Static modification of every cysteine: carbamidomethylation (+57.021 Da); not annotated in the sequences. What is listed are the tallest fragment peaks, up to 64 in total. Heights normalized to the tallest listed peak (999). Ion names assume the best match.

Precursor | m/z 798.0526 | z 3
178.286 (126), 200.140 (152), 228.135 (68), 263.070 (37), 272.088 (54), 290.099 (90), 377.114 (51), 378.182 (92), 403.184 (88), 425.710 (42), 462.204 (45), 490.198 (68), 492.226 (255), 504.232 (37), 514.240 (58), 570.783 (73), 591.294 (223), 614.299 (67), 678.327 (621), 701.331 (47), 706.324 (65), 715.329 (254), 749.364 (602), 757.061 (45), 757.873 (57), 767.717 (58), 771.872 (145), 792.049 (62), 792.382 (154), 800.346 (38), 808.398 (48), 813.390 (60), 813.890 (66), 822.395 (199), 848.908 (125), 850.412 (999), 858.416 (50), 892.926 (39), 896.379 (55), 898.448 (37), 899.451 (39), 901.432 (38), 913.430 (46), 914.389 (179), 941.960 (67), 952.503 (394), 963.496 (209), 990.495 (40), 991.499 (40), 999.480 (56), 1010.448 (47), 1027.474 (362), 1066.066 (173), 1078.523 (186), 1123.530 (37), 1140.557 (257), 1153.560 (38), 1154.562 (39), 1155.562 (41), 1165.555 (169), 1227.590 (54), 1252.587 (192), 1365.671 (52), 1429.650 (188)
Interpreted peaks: none made
Best match: not identified
Precursor neutral mass: 2391.136 Da

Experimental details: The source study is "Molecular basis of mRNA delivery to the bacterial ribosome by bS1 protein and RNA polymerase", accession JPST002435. The sample under study is from Escherichia coli. Sample conditions: fraction: peptide SEC fraction 8. Protease: trypsin. The measurements used Orbitrap Fusion Lumos as the mass spectrometer and HCD for fragmentation.